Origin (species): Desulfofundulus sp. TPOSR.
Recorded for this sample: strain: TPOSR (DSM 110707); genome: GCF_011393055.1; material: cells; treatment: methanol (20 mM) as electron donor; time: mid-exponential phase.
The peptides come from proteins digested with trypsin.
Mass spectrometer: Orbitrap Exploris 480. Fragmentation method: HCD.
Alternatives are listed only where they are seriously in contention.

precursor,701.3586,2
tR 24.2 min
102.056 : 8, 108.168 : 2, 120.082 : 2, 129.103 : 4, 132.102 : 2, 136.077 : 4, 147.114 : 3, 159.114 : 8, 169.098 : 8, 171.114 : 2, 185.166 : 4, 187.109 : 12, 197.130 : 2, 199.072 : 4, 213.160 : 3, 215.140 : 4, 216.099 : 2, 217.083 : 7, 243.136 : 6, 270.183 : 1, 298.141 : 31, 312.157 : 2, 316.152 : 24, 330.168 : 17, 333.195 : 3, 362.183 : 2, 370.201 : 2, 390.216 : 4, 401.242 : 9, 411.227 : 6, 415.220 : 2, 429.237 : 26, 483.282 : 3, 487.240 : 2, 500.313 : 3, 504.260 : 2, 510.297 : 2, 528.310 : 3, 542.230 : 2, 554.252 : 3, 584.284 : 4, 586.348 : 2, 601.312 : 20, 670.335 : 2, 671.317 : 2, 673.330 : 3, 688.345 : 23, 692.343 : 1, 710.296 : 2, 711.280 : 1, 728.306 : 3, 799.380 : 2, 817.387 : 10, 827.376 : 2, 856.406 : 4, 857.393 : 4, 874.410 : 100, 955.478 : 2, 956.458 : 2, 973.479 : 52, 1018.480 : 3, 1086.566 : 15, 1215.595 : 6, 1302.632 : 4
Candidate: VSELVGESPNGWK (99%)
PTMs: none
Chemical formula: C62H96N16O21
Monoisotopic mass: 1400.6936 Da
Precursor mass error: +6.5 ppm
Explained intensity: 89%
Bond coverage: 12 of 12
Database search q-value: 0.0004
Protein match: Dodecin domain-containing protein (SAMN02745219_01979, A0A1M6HDV8)
Precursor neutral mass: 1400.703 Da
Peak labels: 102.056 [Imm-E], 129.103 [y1-H2O], 147.114 [y1], 159.114 [a2], 169.098 [b2-H2O], 185.166 [internal LV-CO], 187.109 [b2], 199.072 [internal SE-H2O], 213.160 [internal LV], 215.140 [internal EL-CO], 217.083 [internal SE], 243.136 [internal EL], 270.183 [internal LVG], 298.141 [b3-H2O], 312.157 [internal SEL-H2O], 316.152 [b3], 330.168 [internal SEL], 333.195 [y2], 390.216 [y3], 401.242 [a4], 411.227 [b4-H2O], 429.237 [b4], 487.240 [y9^2], 500.313 [a5], 504.260 [y4], 510.297 [b5-H2O], 528.310 [b5], 584.284 [y5-NH3], 601.312 [y5], 670.335 [y6-H2O], 671.317 [y6-NH3], 688.345 [y6], 799.380 [y7-H2O], 817.387 [y7], 856.406 [y8-H2O], 874.410 [y8], 956.458 [y9-NH3], 973.479 [y9], 1086.566 [y10], 1302.632 [y12]